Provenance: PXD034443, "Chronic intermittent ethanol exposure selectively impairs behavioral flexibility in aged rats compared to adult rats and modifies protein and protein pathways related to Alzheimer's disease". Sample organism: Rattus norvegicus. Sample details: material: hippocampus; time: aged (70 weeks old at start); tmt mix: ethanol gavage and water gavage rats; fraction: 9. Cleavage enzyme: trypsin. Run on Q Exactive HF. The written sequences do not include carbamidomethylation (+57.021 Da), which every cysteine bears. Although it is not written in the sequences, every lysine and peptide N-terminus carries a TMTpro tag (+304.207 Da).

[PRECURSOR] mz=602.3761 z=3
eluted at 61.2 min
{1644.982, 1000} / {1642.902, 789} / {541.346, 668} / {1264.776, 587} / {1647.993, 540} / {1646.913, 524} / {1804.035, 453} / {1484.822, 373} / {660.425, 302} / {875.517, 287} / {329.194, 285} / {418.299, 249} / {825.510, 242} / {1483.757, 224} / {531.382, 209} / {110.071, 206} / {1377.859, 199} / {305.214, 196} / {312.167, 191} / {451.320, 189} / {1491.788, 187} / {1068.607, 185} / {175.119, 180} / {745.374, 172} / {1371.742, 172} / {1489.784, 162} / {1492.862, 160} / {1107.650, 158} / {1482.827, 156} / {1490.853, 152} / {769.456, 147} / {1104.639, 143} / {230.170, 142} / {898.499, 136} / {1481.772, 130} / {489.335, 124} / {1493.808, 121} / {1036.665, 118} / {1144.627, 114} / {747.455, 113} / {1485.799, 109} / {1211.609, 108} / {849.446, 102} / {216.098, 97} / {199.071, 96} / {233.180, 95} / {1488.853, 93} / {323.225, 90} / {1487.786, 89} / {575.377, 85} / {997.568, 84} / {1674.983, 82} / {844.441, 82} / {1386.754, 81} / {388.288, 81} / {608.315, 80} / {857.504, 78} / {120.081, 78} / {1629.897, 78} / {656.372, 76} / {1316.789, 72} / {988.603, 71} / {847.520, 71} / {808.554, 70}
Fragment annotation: {"175.119": "y1", "329.194": "y3", "541.346": "y5", "656.372": "y6", "769.456": "y7", "898.499": "y8", "997.568": "y9", "1068.607": "y10", "808.554": "b2", "1036.665": "b4", "575.377": "b5++", "1264.776": "b6", "1377.859": "b7", "312.167": "y3-NH3", "305.214": "whole tag"}
Proposed peptide: KAVELDLVPGR
How sure: almost certain
Theoretical neutral mass: 1804.1068 Da; Matched intensity: 25%; Backbone bonds with an ion: 9 of 10; Protein: Transcription initiation factor IIB (Gtf2b, P62916); Precursor neutral mass: 1804.106 Da; Order not fixed by the main ion series: P9-G10